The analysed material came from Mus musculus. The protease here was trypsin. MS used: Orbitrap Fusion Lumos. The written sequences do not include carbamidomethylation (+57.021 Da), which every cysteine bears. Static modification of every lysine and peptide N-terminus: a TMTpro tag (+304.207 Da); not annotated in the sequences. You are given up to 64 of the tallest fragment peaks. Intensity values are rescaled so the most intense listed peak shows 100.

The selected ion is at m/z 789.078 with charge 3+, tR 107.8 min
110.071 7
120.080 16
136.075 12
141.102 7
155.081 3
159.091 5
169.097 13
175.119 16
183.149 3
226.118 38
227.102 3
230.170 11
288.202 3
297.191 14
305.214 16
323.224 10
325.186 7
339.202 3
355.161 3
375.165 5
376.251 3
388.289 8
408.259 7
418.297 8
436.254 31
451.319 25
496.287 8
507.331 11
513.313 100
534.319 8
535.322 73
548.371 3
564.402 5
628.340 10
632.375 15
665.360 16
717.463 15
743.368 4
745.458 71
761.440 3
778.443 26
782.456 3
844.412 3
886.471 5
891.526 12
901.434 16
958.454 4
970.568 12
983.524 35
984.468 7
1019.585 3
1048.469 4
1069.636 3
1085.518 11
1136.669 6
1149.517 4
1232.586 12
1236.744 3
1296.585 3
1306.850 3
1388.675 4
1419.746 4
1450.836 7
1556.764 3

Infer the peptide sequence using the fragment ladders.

The precursor has m/z 789.078 and charge 3+, which gives a neutral mass of 2364.212 Da.

y series, C-terminal end first, starting from the mass of water plus a proton (19.018):
y1 175.119: +156.101 = R
y2 288.202: +113.083 = L/I
y4 513.313: +225.111 = possibly P + Q
y5 628.340: +115.027 = D
y6 743.368: +115.028 = D
y7 844.412: +101.044 = T
y8 901.434: +57.022 = G
y9 1048.469: +147.035 = M(+15.99)
y10 1149.517: +101.048 = T
y11 1296.585: +147.068 = F
MH+ exceeds the last y ion by 1068.63, corresponding to a gap, left open

b fragments, read from the N-terminus, starting with one proton (1.007):
b1 436.254: +435.247 = M with the terminal +304.21
b2 535.322: +99.068 = V
b3 632.375: +97.053 = P
b4 745.458: +113.083 = L/I
b 970.568: +225.110 = possibly P + Q
b 1069.636: +99.068 = V

Sequence with mass gaps: MVPL<gap 225.110>VFTM[+15.9949]GTDD<gap 225.111>LR. L stands for leucine or isoleucine, which have the same mass.

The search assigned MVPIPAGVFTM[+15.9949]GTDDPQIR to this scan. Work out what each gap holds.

Gap 225.110 -> PAG (225.111)
Gap 225.111 -> PQ (225.111)
Calculated mass 2364.214 Da; observed 2364.212 Da.

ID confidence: 99%
Fragment assignments:
imm F: 120.080
internal PA-CO: 141.102
internal PA: 169.097
y1: 175.119
internal PQ: 226.118
y2: 288.202
whole tag: 305.214
internal PAGV: 325.186
internal PQI: 339.202
a1: 408.259
b1: 436.254
y4-NH3: 496.287
a2: 507.331
y4: 513.313
b2: 535.322
y5: 628.340
b3: 632.375
a4: 717.463
y6: 743.368
b4: 745.458
y7: 844.412
y8: 901.434
b7: 970.568
y9-CH4SO: 984.468
y9: 1048.469
b8: 1069.636
y10-CH4SO: 1085.518
y10: 1149.517
y11-CH4SO: 1232.586
y11: 1296.585
y13-CH4SO: 1388.675
y15-CH4SO: 1556.764
Likely co-fragmented peptide: ATGMLLQYTVPGAEAAAQLR/3 at m/z 789.10, with b3 534.319, b4 665.360, b5 778.443, y9 886.471, b6 891.526, y10 983.524, b7 1019.585